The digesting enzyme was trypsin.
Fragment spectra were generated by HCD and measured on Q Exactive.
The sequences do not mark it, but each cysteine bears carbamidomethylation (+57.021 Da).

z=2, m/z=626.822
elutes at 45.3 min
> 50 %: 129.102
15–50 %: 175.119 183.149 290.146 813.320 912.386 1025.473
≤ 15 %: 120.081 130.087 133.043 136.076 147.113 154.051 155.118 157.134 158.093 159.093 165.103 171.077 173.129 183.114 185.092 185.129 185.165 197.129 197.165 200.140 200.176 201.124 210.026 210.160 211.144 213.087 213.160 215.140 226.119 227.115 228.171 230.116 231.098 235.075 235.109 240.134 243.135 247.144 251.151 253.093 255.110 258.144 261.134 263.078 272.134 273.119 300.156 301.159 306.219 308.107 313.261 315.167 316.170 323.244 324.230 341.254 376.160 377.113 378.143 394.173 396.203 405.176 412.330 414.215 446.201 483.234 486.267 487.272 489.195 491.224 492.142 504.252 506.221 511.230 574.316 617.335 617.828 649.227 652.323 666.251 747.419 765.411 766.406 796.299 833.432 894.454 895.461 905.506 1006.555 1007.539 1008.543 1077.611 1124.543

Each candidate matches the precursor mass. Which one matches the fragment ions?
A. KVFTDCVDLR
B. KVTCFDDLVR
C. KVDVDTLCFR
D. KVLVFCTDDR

Answer: D

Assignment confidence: secure
Fragment annotation:
mz,ion
175.119,y1
290.146,y2
405.176,y3
506.221,y4
666.251,y5
813.320,y6
912.386,y7
1025.473,y8
1124.543,y9
228.171,b2
341.254,b3
747.419,b6
158.093,y1-NH3
272.134,y2-H2O
273.119,y2-NH3
489.195,y4-NH3
649.227,y5-NH3
796.299,y6-NH3
210.160,b2-H2O
211.144,b2-NH3
323.244,b3-H2O
324.230,b3-NH3
200.176,a2
313.261,a3
185.165,int(VL-CO)
213.160,int(VL)
247.144,int(VF)
308.107,int(FC)
377.113,int(CTD)
492.142,int(CTDD)
120.081,F immonium
133.043,C(cam) immonium